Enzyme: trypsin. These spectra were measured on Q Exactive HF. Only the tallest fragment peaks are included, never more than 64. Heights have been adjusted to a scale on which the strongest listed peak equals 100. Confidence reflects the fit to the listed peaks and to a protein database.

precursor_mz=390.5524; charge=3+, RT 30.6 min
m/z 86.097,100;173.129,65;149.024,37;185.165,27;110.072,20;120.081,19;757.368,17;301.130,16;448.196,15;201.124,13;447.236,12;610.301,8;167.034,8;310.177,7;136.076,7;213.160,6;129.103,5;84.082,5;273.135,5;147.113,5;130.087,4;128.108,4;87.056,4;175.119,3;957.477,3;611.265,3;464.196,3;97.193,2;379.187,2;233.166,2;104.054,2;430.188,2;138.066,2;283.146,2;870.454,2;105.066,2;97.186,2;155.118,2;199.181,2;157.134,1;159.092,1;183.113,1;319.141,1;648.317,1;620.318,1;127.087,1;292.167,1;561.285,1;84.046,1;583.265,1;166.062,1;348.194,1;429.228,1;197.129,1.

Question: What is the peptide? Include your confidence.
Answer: VLSIFYHYK, very high

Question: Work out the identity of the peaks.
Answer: 147.113 [y1], 310.177 [y2], 447.236 [y3], 610.301 [y4], 757.368 [y5], 379.187 [y5++], 870.454 [y6], 957.477 [y7], 213.160 [b2], 129.103 [y1-H2O], 130.087 [y1-NH3], 292.167 [y2-H2O], 429.228 [y3-H2O], 185.165 [a2], 173.129 [internal LS-CO], 183.113 [internal LS-H2O], 201.124 [internal LS], 273.135 [internal YH-CO], 301.130 [internal YH], 348.194 [internal SIF], 448.196 [internal FYH], 464.196 [internal YHY], 561.285 [internal IFYH], 611.265 [internal FYHY], 84.082 [immonium K-NH3], 86.097 [immonium L/I], 110.072 [immonium H], 120.081 [immonium F], 136.076 [immonium Y]

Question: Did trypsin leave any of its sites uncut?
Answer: Zero missed sites.